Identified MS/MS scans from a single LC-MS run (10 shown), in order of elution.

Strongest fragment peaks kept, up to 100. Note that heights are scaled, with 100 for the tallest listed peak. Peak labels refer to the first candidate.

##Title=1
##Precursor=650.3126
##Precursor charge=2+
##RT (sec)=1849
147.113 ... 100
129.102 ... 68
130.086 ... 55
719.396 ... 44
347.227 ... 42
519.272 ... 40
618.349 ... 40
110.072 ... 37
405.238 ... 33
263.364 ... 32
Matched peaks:
| m/z | ion |
|---|---|
| 147.11 | y1 |
| 347.23 | y3 |
| 618.35 | y6 |
| 719.40 | y7 |
| 129.10 | y1-H2O |
| 130.09 | y1-NH3 |
| 110.07 | Imm-H |
Match: EEGQHTVGDTVK
Confidence: 0.90
Other candidates: -
PTMs: none | Calculated mass: 1298.6103 Da | Precursor mass error: +0.3 ppm | Bond coverage: 4 of 11 | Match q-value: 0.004 | Order not fixed by the main ion series: E1-H5, V7-D9, T10-V11

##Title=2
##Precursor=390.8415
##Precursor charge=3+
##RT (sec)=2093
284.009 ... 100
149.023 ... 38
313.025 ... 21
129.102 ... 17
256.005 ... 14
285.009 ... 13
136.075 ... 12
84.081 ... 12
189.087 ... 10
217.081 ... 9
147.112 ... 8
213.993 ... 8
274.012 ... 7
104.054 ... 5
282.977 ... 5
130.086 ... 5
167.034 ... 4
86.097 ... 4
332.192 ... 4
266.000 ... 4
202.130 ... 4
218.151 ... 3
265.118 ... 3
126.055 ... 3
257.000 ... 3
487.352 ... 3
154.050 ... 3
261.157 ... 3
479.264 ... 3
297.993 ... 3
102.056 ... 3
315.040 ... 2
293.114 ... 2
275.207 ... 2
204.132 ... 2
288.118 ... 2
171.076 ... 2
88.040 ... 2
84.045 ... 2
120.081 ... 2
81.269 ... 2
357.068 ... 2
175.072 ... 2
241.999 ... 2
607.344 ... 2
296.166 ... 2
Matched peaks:
| m/z | ion |
|---|---|
| 147.11 | y1 |
| 204.13 | y2 |
| 261.16 | y3 |
| 332.19 | y4 |
| 479.26 | y5 |
| 607.34 | y6 |
| 129.10 | y1-H2O |
| 130.09 | y1-NH3 |
| 84.08 | Imm-K-NH3 |
| 88.04 | Imm-D |
| 104.05 | Imm-M |
| 120.08 | Imm-F |
Match: MDSDDKFAGGK
Confidence: 0.90
Other candidates: -
PTMs: none | Calculated mass: 1169.5023 Da | Precursor mass error: +0.3 ppm | Bond coverage: 6 of 10 | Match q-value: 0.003 | Order not fixed by the main ion series: M1-D5

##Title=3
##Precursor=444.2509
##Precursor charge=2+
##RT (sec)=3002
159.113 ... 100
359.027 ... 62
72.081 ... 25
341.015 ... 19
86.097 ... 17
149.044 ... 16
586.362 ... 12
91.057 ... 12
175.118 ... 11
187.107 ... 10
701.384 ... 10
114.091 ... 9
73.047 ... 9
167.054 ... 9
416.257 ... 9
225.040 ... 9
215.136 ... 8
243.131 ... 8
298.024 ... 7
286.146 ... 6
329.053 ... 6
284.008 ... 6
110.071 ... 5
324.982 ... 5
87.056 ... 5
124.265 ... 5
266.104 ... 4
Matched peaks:
| m/z | ion |
|---|---|
| 175.12 | y1 |
| 416.26 | y3 |
| 586.36 | y5 |
| 701.38 | y6 |
| 187.11 | b2 |
| 286.15 | y2-NH3 |
| 159.11 | a2 |
| 72.08 | Imm-V |
| 86.10 | Imm-L/I |
Match: SVDGILQR
Confidence: 0.95
Other candidates: -
PTMs: none | Calculated mass: 886.4872 Da | Precursor mass error: +0.0 ppm | Bond coverage: 4 of 7 | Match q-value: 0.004 | Order not fixed by the main ion series: S1-V2, G4-I5, L6-Q7

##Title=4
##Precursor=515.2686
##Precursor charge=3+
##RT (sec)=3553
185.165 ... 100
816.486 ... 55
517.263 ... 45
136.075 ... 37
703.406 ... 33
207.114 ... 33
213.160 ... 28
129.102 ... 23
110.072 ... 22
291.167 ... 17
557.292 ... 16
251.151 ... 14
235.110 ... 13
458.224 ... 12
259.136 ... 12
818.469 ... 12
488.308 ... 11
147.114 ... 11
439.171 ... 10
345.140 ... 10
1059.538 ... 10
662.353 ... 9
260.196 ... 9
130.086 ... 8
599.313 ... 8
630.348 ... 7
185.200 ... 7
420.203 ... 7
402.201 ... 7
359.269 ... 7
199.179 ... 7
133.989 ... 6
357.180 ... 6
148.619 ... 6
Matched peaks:
| m/z | ion |
|---|---|
| 147.11 | y1 |
| 291.17 | y3 |
| 420.20 | y4 |
| 517.26 | y5 |
| 259.14 | y5²⁺ |
| 630.35 | y6 |
| 1059.54 | y9 |
| 235.11 | b2 |
| 129.10 | y1-H2O |
| 130.09 | y1-NH3 |
| 402.20 | y4-H2O |
| 207.11 | a2 |
| 439.17 | HWD internal |
| 110.07 | Imm-H |
| 136.08 | Imm-Y |
Match: AYIHWDKLPEGSK
Confidence: 0.99
Other candidates: -
PTMs: none | Calculated mass: 1542.7831 Da | Precursor mass error: +0.6 ppm | Bond coverage: 7 of 12 | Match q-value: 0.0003 | Order not fixed by the main ion series: A1-Y2, I3-H4, W5-K7, G11-S12

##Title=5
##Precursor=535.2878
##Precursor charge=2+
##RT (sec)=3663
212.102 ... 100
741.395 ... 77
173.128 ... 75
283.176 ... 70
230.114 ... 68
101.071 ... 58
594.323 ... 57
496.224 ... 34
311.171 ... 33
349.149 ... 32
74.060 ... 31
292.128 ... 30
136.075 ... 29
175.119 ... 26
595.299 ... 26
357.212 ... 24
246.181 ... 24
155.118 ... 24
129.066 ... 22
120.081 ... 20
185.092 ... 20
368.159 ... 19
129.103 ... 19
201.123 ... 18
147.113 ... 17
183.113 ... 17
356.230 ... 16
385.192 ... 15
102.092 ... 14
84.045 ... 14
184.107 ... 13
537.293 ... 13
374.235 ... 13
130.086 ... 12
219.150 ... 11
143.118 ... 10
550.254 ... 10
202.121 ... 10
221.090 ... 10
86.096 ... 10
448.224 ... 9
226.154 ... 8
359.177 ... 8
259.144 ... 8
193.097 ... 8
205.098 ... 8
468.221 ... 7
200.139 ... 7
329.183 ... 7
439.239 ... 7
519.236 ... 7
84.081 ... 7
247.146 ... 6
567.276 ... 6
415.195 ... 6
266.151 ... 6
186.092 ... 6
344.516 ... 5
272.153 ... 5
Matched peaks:
| m/z | ion |
|---|---|
| 147.11 | y1 |
| 246.18 | y2 |
| 374.24 | y3 |
| 594.32 | y5 |
| 741.40 | y6 |
| 129.07 | b2 |
| 230.11 | b3 |
| 329.18 | b4 |
| 129.10 | y1-H2O |
| 130.09 | y1-NH3 |
| 356.23 | y3-H2O |
| 357.21 | y3-NH3 |
| 212.10 | b3-H2O |
| 311.17 | b4-H2O |
| 101.07 | a2 |
| 202.12 | a3 |
| 173.13 | TV-CO internal |
| 183.11 | TV-H2O internal |
| 193.10 | GY-CO internal |
| 201.12 | TV internal |
| 205.10 | FG internal |
| 219.15 | VF-CO internal |
| 221.09 | GY internal |
| 247.15 | VF internal |
| 292.13 | YQ internal |
| 349.15 | GYQ internal |
| 368.16 | FGY internal |
| 74.06 | Imm-T |
| 84.05 | Imm-Q-NH3 |
| 84.08 | Imm-K-NH3 |
| 120.08 | Imm-F |
| 136.08 | Imm-Y |
Match: GATVFGYQVK
Confidence: 0.99
Other candidates: -
PTMs: none | Calculated mass: 1068.5604 Da | Precursor mass error: +0.6 ppm | Bond coverage: 7 of 9 | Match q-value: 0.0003 | Order not fixed by the main ion series: G1-A2, G6-Y7

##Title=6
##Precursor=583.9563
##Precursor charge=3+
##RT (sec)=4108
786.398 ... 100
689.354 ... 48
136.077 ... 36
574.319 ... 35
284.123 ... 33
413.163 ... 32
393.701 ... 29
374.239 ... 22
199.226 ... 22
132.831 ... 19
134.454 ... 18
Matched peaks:
| m/z | ion |
|---|---|
| 374.24 | y3 |
| 574.32 | y5 |
| 786.40 | y7 |
| 393.70 | y7²⁺ |
| 284.12 | PDA internal |
| 413.16 | PDAE internal |
| 136.08 | Imm-Y |
Match: YASLDDSVIPDAENLK
Confidence: 0.90
Other candidates: -
PTMs: none | Calculated mass: 1748.8469 Da | Precursor mass error: +0.1 ppm | Bond coverage: 3 of 15 | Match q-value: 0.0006 | Order not fixed by the main ion series: Y1-I9, P10-D11, A12-E13, N14-K16

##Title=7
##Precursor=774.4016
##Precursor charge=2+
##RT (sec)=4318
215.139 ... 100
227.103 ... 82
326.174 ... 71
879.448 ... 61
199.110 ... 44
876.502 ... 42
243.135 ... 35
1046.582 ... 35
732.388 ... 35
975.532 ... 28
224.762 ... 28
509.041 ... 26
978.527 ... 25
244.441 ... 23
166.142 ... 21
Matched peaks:
| m/z | ion |
|---|---|
| 732.39 | y7 |
| 879.45 | y8 |
| 978.53 | y9 |
| 243.14 | b2 |
| 326.17 | b3-H2O |
| 215.14 | a2 |
| 199.11 | TP internal |
| 227.10 | PE internal |
Match: EITPEVFSAIQDAK
Confidence: 0.90
Other candidates: -
PTMs: none | Calculated mass: 1546.7879 Da | Precursor mass error: +0.5 ppm | Bond coverage: 4 of 13 | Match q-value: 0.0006 | Order not fixed by the main ion series: E1-I2, T3-E5, S8-K14

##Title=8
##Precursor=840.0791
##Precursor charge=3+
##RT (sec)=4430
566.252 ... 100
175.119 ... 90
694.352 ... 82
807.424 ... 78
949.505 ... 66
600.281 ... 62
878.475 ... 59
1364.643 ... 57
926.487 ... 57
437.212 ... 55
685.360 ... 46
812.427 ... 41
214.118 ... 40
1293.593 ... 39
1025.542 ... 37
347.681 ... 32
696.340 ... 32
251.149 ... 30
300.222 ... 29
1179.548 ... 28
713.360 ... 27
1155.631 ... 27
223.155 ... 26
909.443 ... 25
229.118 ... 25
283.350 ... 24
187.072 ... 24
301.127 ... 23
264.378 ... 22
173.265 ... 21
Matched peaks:
| m/z | ion |
|---|---|
| 175.12 | y1 |
| 437.21 | y3 |
| 566.25 | y4 |
| 694.35 | y5 |
| 347.68 | y5²⁺ |
| 807.42 | y6 |
| 878.48 | y7 |
| 949.51 | y8 |
| 1179.55 | y10 |
| 1293.59 | y11 |
| 1364.64 | y12 |
| 187.07 | b2 |
| 600.28 | b5 |
| 713.36 | b6 |
| 812.43 | b7 |
| 926.49 | b8 |
| 1025.54 | b9 |
| 909.44 | b8-NH3 |
| 214.12 | VN internal |
| 223.16 | HI-CO internal |
| 229.12 | VE internal |
| 251.15 | HI internal |
| 301.13 | YH internal |
Match: EGLYHIVNVEANDDAALKEFDR
Confidence: 0.99
Other candidates: -
PTMs: none | Calculated mass: 2517.2136 Da | Precursor mass error: +0.7 ppm | Bond coverage: 16 of 21 | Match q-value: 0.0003 | Order not fixed by the main ion series: E1-G2, L3-H5, F20-D21

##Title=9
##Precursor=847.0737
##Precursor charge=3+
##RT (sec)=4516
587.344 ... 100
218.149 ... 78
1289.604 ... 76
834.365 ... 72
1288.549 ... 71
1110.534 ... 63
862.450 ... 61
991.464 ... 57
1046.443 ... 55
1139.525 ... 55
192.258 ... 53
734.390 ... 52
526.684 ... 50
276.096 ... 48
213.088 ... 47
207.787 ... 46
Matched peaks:
| m/z | ion |
|---|---|
| 218.15 | y2 |
| 587.34 | y7 |
| 734.39 | y8 |
| 862.45 | y9 |
| 834.37 | b7 |
| 1046.44 | b9 |
| 1288.55 | b11 |
| 213.09 | DP internal |
Match: DAFKQEDPDLEIFEQM[Oxidation]GAGALAK
Confidence: 0.90
Other candidates: -
PTMs: oxidation on M16 | Calculated mass: 2538.1948 Da | Precursor mass error: +1.8 ppm | Bond coverage: 7 of 22 | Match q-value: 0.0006 | Order not fixed by the main ion series: D1-D7, P8-D9, L10-E11, I12-E14, G17-L21, A22-K23

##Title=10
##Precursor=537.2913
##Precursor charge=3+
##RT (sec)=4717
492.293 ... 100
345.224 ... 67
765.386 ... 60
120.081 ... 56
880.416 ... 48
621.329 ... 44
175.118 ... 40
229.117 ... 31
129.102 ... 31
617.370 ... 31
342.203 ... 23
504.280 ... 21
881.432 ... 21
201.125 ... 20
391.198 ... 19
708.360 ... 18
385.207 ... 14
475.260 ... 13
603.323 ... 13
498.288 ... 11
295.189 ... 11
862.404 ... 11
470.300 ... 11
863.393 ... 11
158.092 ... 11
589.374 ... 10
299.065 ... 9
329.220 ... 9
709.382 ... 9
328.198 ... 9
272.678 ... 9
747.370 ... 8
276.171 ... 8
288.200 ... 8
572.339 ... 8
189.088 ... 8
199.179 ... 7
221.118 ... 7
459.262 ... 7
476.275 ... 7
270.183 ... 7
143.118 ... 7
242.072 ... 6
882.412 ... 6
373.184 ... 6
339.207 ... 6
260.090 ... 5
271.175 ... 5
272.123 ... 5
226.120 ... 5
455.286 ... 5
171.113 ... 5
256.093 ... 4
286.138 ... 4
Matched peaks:
| m/z | ion |
|---|---|
| 175.12 | y1 |
| 288.20 | y2 |
| 345.22 | y3 |
| 492.29 | y4 |
| 621.33 | y5 |
| 708.36 | y6 |
| 765.39 | y7 |
| 880.42 | y8 |
| 276.17 | b2 |
| 391.20 | b3 |
| 504.28 | b4 |
| 617.37 | b5 |
| 158.09 | y1-NH3 |
| 271.18 | y2-NH3 |
| 328.20 | y3-NH3 |
| 475.26 | y4-NH3 |
| 603.32 | y5-H2O |
| 747.37 | y7-H2O |
| 862.40 | y8-H2O |
| 863.39 | y8-NH3 |
| 373.18 | b3-H2O |
| 589.37 | a5 |
| 143.12 | GI-CO internal |
| 171.11 | GI internal |
| 201.13 | DL-CO internal |
| 229.12 | DL internal |
| 286.14 | LDG internal |
| 342.20 | DLL internal |
| 455.29 | DLLL internal |
| 470.30 | KDLL internal |
| 120.08 | Imm-F |
Match: FKDLLLDGSEFGIR
Confidence: 0.99
Other candidates: -
PTMs: none | Calculated mass: 1608.8512 Da | Precursor mass error: +0.6 ppm | Bond coverage: 12 of 13 | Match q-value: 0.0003 | Order not fixed by the main ion series: F1-K2

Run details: The study covers Streptococcus pneumoniae TIGR4 and Streptococcus pneumoniae D39. Recorded for this sample: strain: D39; genotype: wild type; material: cell lysate; extract: size-exclusion fractions 4-5, >10 kDa, SDS-PAGE band. Cleaved with trypsin. Peptides were fragmented with HCD and the spectra were recorded on Q Exactive HF.